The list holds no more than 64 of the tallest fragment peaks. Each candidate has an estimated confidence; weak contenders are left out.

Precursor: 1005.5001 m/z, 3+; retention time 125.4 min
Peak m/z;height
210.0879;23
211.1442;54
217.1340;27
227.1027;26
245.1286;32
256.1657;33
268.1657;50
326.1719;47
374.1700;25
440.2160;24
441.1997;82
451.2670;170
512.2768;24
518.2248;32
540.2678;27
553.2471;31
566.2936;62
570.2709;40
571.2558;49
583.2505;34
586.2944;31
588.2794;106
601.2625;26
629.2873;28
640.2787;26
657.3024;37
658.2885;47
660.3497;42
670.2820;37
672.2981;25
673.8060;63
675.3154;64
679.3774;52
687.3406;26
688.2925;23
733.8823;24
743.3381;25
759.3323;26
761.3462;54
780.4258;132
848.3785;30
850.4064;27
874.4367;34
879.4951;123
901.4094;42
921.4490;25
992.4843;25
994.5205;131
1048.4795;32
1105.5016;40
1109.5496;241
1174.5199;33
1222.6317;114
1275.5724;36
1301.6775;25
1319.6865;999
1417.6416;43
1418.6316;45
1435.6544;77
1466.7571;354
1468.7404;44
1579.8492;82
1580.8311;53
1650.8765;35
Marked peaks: {"y3 +YLR": 451.2670, "y4 +D": 566.2936, "y5 +L": 679.3774, "y6 +T": 780.4258, "y7 +V": 879.4951, "y8 +D": 994.5205, "y9 +D": 1109.5496, "y10 +I": 1222.6317, "y11 +P": 1319.6865, "y11²⁺": 660.3497, "y12 +F": 1466.7571, "y12²⁺": 733.8823, "y13 +I": 1579.8492, "y14 +A": 1650.8765, "b6": 588.2794, "b7 +S": 675.3154, "b9 +PE": 901.4094, "b10 +F": 1048.4795, "b11 +G": 1105.5016, "b15": 1435.6544, "y11-H2O": 1301.6775, "b3-H2O": 268.1657, "b5-NH3": 440.2160, "b6-H2O": 570.2709, "b6-NH3": 571.2558, "b7-H2O": 657.3024, "b7-NH3": 658.2885, "b12-H2O": 1174.5199, "b13-H2O": 1275.5724, "b15-H2O": 1417.6416, "b15-NH3": 1418.6316, "internal-PI": 211.1442, "internal-FP-CO": 217.1340, "internal-PE": 227.1027, "internal-FP": 245.1286, "internal-AAI": 256.1657, "internal-PID": 326.1719, "internal-PEF": 374.1700, "internal-PIDD": 441.1997, "internal-PEFGS": 518.2248, "internal-PIDDV": 540.2678}
Top hit: ATIGNMSPEFGSTAAIFPIDDVTLDYLR (firm)
Formula: C135H208N32O44S; Calculated monoisotopic mass: 3013.4743 Da; Precursor mass error: +1.4 ppm; Intensity explained: 84%; Bonds covered: 17 of 27; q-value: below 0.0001; Measured neutral mass: 3013.478 Da

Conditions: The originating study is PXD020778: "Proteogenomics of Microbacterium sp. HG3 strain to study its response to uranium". In terms of species, the sample is from Microbacterium sp. Sample conditions: strain: HG3. Digestion protease: trypsin. Spectra were acquired on Q Exactive HF.